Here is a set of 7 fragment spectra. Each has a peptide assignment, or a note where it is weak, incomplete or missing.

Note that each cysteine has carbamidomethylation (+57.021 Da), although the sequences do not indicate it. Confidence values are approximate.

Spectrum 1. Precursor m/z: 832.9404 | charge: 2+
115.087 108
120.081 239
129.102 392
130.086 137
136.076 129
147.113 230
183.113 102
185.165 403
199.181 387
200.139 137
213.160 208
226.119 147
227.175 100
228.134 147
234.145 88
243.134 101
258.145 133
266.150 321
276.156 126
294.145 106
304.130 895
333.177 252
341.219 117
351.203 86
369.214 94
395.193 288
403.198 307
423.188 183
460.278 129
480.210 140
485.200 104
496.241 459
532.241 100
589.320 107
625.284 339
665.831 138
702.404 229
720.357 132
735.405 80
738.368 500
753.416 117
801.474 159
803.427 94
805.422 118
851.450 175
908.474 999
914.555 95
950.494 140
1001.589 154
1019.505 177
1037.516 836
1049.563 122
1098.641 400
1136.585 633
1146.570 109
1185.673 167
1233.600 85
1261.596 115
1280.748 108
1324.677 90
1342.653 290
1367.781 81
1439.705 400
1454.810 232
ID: LLPW[Oxidation]VEGLLEYGEK selected as M+3
Assignment confidence: highly likely
Share of listed intensity explained: 44% | Backbone bonds with an ion: 11 of 13
Fragment assignments:
147.113	y1
276.156	y2
333.177	y3
496.241	y4
625.284	y5
738.368	y6
851.450	y7
908.474	y8
1037.516	y9
1136.585	y10
227.175	b2
129.102	y1-18
130.086	y1-17
258.145	y2-18
720.357	y6-18
1019.505	y9-18
199.181	a2
243.134	int(LE)
136.076	imm. Y

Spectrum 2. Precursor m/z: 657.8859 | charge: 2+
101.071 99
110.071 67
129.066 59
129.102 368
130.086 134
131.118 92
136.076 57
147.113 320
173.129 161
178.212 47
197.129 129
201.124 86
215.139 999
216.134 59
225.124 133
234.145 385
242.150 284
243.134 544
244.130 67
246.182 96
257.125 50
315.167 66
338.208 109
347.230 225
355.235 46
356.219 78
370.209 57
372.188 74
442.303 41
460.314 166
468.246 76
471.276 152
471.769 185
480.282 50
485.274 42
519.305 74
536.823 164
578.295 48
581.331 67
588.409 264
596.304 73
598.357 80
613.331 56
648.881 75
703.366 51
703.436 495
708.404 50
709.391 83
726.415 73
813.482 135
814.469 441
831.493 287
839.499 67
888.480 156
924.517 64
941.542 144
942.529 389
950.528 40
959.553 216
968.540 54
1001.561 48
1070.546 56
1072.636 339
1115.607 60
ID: EILQQN[Deamidated]KILSK
Assignment confidence: almost certain
Share of listed intensity explained: 82% | Backbone bonds with an ion: 9 of 10
Fragment assignments:
147.113	y1
234.145	y2
347.230	y3
460.314	y4
588.409	y5
703.436	y6
831.493	y7
959.553	y8
480.282	y8^2+
1072.636	y9
536.823	y9^2+
243.134	b2
356.219	b3
968.540	b8
129.102	y1-18
130.086	y1-17
216.134	y2-18
442.303	y4-18
813.482	y7-18
814.469	y7-17
941.542	y8-18
942.529	y8-17
471.276	y8-18^2+
471.769	y8-17^2+
225.124	b2-18
338.208	b3-18
950.528	b8-18
215.139	a2
648.881	prec-18^2+
173.129	int(LS-28)
201.124	int(LS)
242.150	int(LQ)
244.130	int(N[Deamidated]K)
257.125	int(QQ)
355.235	int(ILQ)
370.209	int(LQQ)
372.188	int(QN[Deamidated]K)
485.274	int(QN[Deamidated]KI)
101.071	imm. Q

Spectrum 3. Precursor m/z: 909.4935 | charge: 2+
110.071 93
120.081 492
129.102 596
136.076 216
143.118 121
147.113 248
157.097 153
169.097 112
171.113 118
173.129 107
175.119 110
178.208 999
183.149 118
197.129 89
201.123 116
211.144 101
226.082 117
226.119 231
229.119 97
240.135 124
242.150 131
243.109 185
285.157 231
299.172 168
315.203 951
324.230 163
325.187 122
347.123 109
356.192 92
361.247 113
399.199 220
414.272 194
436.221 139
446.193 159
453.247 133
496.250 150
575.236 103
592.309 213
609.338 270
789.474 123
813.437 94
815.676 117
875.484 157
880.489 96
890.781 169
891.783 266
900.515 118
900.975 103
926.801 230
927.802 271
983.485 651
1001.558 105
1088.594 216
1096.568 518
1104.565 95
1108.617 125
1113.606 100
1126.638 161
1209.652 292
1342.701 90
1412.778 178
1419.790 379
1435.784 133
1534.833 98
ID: [Acetyl]-IQN[Deamidated]PLLIGYFSDVPAK
Assignment confidence: more likely than not
Runners-up: [Acetyl]-IQ[Deamidated]NPLLIGYFSDVPAK, less likely
Fragment assignments under the best match:
147.113	y1
315.203	y3
414.272	y4
983.485	y9
1096.568	y10
1209.652	y11
1419.790	y13
129.102	y1-18
201.123	y2-17
875.484	b8-17
900.975	prec-17^2+
143.118	int(IG-28)
169.097	int(PA)
171.113	int(IG)
183.149	int(PL-28)
197.129	int(VP)
211.144	int(PL)
324.230	int(PLL)
120.081	imm. F
136.076	imm. Y

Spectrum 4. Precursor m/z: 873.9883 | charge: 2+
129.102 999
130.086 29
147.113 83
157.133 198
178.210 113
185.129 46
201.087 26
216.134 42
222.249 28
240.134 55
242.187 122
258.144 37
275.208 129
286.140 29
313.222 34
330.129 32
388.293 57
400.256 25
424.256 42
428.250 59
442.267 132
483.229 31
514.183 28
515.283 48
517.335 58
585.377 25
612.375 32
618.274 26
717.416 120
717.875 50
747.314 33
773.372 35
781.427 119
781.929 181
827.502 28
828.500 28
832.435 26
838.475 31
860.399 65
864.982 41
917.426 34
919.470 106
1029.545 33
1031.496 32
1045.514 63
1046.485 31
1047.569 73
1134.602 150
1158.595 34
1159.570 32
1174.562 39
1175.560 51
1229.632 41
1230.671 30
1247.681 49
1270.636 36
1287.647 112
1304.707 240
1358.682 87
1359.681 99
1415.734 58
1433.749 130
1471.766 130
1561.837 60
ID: not identified

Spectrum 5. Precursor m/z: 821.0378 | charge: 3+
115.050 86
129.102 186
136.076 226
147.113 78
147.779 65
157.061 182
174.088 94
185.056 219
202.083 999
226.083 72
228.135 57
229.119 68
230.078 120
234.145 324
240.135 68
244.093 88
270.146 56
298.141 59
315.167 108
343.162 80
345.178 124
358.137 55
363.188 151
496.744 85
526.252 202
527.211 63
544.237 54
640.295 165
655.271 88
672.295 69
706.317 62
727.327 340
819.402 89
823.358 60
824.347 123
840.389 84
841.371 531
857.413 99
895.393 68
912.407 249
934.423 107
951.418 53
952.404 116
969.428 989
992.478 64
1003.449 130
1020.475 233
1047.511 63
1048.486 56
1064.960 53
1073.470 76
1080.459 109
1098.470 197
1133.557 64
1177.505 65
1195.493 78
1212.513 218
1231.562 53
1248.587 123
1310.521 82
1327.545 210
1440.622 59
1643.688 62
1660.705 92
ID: none found

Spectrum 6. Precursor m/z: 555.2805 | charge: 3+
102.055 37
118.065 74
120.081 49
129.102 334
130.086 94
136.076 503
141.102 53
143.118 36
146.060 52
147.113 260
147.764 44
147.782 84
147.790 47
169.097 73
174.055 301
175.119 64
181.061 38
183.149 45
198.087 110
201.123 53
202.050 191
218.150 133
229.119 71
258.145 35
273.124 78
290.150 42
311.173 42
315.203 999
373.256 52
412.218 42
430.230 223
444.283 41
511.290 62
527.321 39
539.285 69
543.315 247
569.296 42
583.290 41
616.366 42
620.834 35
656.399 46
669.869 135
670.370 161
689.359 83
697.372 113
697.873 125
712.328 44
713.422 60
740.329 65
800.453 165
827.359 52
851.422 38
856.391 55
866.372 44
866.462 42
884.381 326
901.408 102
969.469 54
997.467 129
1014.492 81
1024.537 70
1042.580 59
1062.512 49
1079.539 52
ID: unassigned

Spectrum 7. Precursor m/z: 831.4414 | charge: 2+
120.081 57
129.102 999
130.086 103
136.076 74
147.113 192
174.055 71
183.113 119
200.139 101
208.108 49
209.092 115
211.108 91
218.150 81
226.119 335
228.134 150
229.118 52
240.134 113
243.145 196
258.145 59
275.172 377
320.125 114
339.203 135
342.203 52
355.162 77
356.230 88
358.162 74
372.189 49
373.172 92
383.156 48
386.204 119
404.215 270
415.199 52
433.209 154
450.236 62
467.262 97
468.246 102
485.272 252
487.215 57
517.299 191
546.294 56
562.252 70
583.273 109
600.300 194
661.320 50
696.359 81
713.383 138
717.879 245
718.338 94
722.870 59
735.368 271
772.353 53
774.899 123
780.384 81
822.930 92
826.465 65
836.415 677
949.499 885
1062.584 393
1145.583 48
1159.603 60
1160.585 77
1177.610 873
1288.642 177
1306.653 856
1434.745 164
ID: no reliable match

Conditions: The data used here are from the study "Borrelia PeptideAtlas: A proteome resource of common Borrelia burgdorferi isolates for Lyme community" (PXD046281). Sample: Borreliella burgdorferi.